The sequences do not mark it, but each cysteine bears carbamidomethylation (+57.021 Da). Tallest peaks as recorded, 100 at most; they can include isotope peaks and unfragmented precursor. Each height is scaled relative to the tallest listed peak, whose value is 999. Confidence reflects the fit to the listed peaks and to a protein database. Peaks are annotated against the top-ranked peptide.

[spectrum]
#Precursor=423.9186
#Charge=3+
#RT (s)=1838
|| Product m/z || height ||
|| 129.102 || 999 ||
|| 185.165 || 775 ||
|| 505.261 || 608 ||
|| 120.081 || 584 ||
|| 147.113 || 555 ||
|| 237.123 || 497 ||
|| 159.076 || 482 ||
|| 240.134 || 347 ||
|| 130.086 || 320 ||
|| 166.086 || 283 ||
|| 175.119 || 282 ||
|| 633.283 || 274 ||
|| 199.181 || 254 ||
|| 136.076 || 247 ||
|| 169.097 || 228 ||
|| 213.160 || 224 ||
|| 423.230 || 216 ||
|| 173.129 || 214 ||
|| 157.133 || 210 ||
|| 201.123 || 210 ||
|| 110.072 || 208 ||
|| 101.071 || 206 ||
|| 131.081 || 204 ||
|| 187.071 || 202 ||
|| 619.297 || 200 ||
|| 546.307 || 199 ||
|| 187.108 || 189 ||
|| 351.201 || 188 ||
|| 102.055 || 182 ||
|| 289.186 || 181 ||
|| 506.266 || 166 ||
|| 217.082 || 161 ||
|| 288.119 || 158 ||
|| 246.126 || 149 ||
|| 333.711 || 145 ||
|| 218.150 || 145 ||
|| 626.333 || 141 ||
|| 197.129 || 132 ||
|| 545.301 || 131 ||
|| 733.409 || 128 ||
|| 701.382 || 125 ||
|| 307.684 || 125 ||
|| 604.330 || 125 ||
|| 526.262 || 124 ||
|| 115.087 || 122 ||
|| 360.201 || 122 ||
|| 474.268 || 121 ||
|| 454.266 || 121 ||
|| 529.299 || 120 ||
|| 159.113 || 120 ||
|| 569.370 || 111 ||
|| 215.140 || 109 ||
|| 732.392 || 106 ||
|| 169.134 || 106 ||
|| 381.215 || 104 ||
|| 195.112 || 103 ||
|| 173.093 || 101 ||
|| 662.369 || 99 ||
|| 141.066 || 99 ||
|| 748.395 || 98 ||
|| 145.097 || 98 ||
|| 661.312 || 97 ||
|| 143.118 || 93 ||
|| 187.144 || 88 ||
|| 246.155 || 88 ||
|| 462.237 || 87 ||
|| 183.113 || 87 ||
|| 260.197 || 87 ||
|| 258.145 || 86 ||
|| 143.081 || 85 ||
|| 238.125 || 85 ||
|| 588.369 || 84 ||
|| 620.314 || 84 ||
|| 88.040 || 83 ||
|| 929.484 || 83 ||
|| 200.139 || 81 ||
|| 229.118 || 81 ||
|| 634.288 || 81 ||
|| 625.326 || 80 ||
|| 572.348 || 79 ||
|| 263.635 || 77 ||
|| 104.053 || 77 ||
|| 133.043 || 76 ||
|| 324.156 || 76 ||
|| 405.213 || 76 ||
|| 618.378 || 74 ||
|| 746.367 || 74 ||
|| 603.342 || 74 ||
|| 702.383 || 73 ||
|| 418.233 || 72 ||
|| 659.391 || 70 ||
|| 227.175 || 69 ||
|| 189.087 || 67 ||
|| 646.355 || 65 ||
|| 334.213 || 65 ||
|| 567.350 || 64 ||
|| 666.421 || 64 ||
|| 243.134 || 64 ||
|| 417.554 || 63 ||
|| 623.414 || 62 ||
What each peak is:
129.102	y1-18
185.165	a2
505.261	y5
147.113	y1
130.086	y1-17
213.160	b2
201.123	y2-17
102.055	Imm-E
289.186	y3
506.266	y5 isotope
288.119	internal SEA
333.711	b6^2
218.150	y2
701.382	y7
604.330	y6
454.266	internal KVEP
529.299	y10^2
569.370	b5
145.097	y3^2
929.484	y9
200.139	y2-18
702.383	y7 isotope
418.233	y4
334.213	b6^2 isotope
666.421	b6
Top hit: VIKVEPVSEAAK (very strong)
Chemical formula: C57H100N14O18
Calculated monoisotopic mass: 1268.7340 Da
Error: -0.0 ppm
Intensity explained: 35%
From protein: Ribosomal protein S11 (GL50803_0014827, A8BVU0)
Organism: Giardia intestinalis
Measured neutral mass: 1268.734 Da
Termini: one end was not made by the enzyme
Stretches of unproven order: V1-I2, V4-E5

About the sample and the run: Origin (species): Giardia lamblia ATCC 50803. Experimental condition: material: trophozoite cells; medium: TYI-S-33; strain: WB-C6; genotype: parental, metronidazole sensitive. The protein sample was treated with trypsin for digestion. For these measurements the instrument was Q Exactive Plus and fragmentation was done by HCD.